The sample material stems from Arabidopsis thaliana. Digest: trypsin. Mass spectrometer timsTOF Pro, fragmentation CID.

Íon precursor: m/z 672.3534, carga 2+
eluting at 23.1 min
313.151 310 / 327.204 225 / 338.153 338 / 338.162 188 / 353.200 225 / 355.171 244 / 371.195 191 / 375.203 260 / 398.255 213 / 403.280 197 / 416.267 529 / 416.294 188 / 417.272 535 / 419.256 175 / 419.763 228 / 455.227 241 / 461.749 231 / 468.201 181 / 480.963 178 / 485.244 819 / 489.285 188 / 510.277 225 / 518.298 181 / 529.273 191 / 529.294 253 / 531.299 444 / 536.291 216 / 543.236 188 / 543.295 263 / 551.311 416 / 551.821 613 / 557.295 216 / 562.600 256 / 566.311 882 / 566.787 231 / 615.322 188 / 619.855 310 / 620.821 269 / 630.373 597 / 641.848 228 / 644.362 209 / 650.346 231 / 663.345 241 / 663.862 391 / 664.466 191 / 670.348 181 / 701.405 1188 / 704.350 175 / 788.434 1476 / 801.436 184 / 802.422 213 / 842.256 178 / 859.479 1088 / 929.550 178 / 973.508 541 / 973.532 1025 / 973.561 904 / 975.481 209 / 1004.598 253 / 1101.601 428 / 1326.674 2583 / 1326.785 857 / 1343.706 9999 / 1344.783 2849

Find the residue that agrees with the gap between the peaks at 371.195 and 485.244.
Difference 114.049, in line with asparagine (N) (residue mass 114.043).

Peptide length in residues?
Peptide length = 13 residues.

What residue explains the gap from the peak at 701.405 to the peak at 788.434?
The peaks are 87.029 apart, matching serine (S) with residue mass 87.032.

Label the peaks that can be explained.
{"p": 1343.706, "y8": 788.434, "y7": 701.405, "y9": 859.479, "b4": 485.244, "y6": 630.373, "y10": 973.508, "y4": 416.267, "y5": 531.299, "y11": 1101.601, "y11++": 551.311, "b6-H2O++": 313.151, "p-H2O++": 663.345, "y4-H2O": 398.255, "b3": 371.195, "b4-NH3": 468.201}

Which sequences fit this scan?
  [Acetyl]-AEKNASAVDGAIR | near certain, 99%

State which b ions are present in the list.
b3 and b4.

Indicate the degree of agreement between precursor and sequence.
The error is +6.1 ppm, given a calculated m/z of 672.3493.

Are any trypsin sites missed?
1 in total, after K3.

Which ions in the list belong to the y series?
y4, y5, y6, y7, y8, y9, y10 and y11.